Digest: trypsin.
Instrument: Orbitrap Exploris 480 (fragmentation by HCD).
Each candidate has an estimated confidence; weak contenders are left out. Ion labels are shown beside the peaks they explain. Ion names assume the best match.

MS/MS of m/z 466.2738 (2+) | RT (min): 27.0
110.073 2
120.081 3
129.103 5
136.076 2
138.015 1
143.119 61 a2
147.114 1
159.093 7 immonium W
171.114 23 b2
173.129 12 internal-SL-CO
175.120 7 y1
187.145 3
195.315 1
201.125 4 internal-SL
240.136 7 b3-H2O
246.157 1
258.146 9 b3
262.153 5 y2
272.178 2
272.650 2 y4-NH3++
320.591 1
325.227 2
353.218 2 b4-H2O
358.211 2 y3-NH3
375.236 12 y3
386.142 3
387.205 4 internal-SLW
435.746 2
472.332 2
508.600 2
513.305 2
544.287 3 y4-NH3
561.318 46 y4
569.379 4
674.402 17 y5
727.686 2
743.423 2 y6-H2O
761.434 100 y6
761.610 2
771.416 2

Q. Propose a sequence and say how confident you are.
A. AVSLWLSR, 99%

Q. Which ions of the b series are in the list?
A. b2 and b3.

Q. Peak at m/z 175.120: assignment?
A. What appears at m/z 175.120 is y1, namely the last residue (R), charge 1+.

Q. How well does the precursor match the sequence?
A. Against the calculated m/z of 466.2716, the error is +4.7 ppm.